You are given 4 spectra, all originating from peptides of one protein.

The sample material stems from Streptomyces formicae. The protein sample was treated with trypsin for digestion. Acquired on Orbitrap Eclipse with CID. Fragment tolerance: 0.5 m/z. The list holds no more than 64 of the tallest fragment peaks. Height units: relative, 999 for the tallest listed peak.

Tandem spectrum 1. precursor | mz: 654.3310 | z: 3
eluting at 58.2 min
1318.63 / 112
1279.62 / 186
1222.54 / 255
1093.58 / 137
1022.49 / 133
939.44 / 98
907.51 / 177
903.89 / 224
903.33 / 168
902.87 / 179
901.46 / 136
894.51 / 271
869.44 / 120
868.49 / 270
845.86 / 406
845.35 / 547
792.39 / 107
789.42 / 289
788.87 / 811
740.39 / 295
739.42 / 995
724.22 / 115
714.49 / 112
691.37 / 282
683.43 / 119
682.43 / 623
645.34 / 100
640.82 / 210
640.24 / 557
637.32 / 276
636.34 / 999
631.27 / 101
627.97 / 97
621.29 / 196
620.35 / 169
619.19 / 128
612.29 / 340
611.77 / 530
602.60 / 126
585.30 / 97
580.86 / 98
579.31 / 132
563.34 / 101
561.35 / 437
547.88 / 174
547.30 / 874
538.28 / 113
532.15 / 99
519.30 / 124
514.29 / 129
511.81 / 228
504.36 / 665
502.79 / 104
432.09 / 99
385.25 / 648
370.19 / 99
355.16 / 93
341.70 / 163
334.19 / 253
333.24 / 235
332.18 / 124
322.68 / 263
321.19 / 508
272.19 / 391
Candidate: (tmtpro)-DVTATDDAEGPAELPR - 99%
Annotated peaks: 272.19 [y2] | 341.70 [y6^2] | 370.19 [y7^2] | 385.25 [y3] | 514.29 [y4] | 519.30 [b2] | 538.28 [b8-H2O^2] | 547.30 [b8^2] | 585.30 [y5] | 611.77 [b9^2] | 620.35 [b3] | 631.27 [b10-H2O^2] | 640.24 [b10^2] | 682.43 [y6] | 683.43 [y6 isotope] | 691.37 [b4] | 739.42 [y7] | 740.39 [y7 isotope] | 788.87 [b13^2] | 792.39 [b5] | 845.35 [b14^2] | 868.49 [y8] | 869.44 [y8 isotope] | 907.51 [b6] | 939.44 [y9] | 1022.49 [b7] | 1093.58 [b8] | 1222.54 [b9] | 1279.62 [b10]

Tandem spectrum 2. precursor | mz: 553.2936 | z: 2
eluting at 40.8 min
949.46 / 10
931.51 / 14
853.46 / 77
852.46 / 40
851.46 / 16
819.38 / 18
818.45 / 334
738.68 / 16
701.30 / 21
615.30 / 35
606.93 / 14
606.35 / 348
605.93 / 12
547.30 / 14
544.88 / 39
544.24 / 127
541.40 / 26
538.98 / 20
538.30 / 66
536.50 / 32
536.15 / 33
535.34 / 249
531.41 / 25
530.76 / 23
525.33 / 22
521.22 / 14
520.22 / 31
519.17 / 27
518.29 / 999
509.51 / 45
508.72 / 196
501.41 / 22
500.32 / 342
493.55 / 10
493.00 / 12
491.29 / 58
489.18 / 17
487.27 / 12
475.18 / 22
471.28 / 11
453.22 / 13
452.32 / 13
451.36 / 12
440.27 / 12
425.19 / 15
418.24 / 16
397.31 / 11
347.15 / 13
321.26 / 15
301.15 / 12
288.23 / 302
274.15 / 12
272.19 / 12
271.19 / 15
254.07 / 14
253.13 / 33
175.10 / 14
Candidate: (tmtpro)-ADDPDIR - 95%
Annotated peaks: 288.23 [y2] | 491.29 [b2] | 500.32 [y4] | 501.41 [y4 isotope] | 544.24 [p-H2O^2] | 606.35 [b3] | 615.30 [y5] | 818.45 [b5] | 819.38 [b5 isotope]

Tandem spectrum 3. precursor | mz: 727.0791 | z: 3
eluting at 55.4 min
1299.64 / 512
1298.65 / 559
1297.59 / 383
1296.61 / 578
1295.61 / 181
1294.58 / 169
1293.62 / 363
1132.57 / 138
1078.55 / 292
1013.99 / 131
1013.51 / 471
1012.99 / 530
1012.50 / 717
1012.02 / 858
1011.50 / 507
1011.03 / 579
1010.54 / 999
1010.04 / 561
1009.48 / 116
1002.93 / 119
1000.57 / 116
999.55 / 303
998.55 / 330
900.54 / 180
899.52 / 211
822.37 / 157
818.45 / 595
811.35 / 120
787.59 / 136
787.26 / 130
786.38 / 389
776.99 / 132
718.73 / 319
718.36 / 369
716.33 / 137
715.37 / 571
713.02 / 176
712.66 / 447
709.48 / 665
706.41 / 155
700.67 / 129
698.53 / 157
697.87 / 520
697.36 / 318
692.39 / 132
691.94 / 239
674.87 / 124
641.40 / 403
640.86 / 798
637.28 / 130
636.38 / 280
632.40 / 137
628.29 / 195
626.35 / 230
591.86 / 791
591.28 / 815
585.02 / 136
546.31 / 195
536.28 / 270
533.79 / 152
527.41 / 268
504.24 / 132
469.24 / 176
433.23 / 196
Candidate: (tmtpro)-K(tmtpro)AEEDVIASTPGTPR - 99%
Annotated peaks: 469.24 [b3^2] | 527.41 [y5] | 533.79 [b4^2] | 591.28 [b5^2] | 628.29 [y6] | 640.86 [b6^2] | 697.87 [b7^2] | 709.48 [a1] | 713.02 [y14-H2O^2] | 715.37 [y7] | 716.33 [y7 isotope] | 786.38 [y8] | 787.26 [y8 isotope] | 899.52 [y9] | 998.55 [y10] | 1002.93 [b14^2]

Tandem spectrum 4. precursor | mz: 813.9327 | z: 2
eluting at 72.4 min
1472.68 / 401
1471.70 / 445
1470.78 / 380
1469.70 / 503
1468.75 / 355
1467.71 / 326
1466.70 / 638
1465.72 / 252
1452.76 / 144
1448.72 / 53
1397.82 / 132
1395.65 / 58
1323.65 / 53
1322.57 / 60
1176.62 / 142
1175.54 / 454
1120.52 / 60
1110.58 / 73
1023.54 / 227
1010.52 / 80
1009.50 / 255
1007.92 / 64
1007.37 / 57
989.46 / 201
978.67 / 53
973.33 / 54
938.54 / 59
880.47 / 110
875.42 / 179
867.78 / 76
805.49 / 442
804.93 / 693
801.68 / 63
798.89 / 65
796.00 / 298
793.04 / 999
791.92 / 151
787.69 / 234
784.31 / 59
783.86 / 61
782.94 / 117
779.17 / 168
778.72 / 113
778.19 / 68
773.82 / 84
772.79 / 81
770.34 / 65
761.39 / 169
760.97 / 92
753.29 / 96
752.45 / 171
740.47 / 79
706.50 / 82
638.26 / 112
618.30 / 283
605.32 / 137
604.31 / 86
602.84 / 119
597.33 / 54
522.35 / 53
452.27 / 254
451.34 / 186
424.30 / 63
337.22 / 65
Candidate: (tmtpro)-FWNGAETTQLR - 99%
Annotated peaks: 424.30 [a1] | 452.27 [b1] | 618.30 [y5] | 638.26 [b2] | 752.45 [b3] | 753.29 [b3 isotope] | 804.93 [p-H2O^2] | 875.42 [y8] | 880.47 [b5] | 989.46 [y9] | 1009.50 [b6] | 1010.52 [b6 isotope] | 1110.58 [b7] | 1175.54 [y10] | 1176.62 [y10 isotope] | 1322.57 [b9-NH3] | 1323.65 [b9-NH3 isotope] | 1452.76 [b10]

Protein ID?
histidine kinase (KY5_1134c, A0A291Q3G5).

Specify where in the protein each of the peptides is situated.
ADDPDIR (103-109), FWNGAETTQLR (246-256), KAEEDVIASTPGTPR (257-271), DVTATDDAEGPAELPR (891-906).

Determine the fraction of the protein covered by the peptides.
Coverage 5% (49/1039 residues).